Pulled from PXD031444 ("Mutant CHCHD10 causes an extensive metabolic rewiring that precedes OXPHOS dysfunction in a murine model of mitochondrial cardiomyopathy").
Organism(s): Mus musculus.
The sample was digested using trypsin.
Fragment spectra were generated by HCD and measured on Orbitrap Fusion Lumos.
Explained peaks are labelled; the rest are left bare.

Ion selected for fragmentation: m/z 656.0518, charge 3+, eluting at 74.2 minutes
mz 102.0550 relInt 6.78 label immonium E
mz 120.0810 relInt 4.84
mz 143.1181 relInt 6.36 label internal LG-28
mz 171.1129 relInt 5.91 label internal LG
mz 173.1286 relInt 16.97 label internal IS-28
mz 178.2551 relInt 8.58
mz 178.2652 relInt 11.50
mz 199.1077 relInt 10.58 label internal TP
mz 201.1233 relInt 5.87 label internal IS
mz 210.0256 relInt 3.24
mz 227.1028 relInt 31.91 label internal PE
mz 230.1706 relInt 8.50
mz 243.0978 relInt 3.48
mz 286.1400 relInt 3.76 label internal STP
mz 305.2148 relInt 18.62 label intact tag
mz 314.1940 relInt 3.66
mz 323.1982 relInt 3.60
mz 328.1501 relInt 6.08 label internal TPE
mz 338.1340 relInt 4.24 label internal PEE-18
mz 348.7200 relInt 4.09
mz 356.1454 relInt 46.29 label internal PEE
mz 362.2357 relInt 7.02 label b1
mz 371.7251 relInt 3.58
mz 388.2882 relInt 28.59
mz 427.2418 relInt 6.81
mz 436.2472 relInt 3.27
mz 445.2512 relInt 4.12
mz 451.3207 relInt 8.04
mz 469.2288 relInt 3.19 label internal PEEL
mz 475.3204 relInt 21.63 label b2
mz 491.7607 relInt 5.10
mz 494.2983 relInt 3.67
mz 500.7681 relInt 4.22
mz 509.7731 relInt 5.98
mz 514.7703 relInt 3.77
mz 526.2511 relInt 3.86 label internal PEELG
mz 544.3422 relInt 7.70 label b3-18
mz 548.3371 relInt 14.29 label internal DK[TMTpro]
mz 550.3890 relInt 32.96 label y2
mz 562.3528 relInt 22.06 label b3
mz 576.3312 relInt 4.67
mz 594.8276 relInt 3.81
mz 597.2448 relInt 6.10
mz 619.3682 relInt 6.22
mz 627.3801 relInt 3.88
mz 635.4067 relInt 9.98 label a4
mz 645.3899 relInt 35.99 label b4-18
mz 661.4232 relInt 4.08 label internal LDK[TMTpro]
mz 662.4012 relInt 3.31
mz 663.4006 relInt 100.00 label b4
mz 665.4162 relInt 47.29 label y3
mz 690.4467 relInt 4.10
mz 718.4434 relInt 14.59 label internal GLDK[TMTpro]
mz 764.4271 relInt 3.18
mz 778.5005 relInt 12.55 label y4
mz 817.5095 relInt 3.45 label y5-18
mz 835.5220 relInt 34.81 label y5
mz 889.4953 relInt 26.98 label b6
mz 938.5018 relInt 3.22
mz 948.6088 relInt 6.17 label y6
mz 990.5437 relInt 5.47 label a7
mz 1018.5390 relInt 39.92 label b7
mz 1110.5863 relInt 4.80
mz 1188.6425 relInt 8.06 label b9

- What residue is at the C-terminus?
  Valine [V].

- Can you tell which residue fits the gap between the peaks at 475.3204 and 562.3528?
  The match is serine (S): gap 87.0324, residue mass 87.0320.

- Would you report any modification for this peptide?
  Yes. The peptide carries the following: a TMTpro tag on the N-terminus and a TMTpro tag on K12.

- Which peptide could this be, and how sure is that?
  * [TMTpro]-GISTPEELGLDK[TMTpro]V (confident, 99%)

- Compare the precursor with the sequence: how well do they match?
  Referenced to the computed m/z of 656.0499, the error is +2.9 ppm.